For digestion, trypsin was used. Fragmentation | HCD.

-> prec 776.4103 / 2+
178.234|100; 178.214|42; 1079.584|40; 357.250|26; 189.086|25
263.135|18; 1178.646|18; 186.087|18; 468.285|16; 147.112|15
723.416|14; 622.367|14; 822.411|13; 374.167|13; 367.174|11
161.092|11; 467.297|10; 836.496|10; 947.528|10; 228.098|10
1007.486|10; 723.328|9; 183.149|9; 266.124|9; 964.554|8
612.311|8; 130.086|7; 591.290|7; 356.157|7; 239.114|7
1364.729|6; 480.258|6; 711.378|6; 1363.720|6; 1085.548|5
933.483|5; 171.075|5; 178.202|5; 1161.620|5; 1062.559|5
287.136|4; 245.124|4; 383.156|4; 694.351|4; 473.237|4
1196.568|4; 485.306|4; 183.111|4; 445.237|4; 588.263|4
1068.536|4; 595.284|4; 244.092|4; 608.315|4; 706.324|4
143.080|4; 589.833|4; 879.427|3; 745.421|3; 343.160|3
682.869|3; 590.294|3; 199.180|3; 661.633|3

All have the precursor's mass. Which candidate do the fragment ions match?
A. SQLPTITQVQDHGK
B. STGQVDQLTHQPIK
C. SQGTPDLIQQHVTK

The answer is STGQVDQLTHQPIK, option B. Tally of matched b and y ions: 2 for A, 15 for B and 5 for C.

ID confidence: confident
Ions assigned: y9+ at 1079.58, y3+ at 357.25, b2+ at 189.09, y10+ at 1178.65, internal GQ at 186.09, y4-NH3+ at 468.29, y1+ at 147.11, y6+ at 723.42, y5+ at 622.37, b4+ at 374.17, internal THQ at 367.17, a2+ at 161.09, y4-H2O+ at 467.30, y7+ at 836.50, y8-NH3+ at 947.53, b3-H2O+ at 228.10, internal HQ at 266.12, y8+ at 964.55, y1-NH3+ at 130.09, b4-H2O+ at 356.16, internal TH at 239.11, y12+ isotope at 1364.73, internal QLTH at 480.26, y12+ at 1363.72, b2-H2O+ at 171.08, y10-NH3+ at 1161.62, y9-NH3+ at 1062.56, internal TGQ at 287.14, b13-H2O++ at 694.35, b5+ at 473.24, y4+ at 485.31, a5+ at 445.24, b6+ at 588.26, internal DQ at 244.09, y10++ at 589.83, internal QVD at 343.16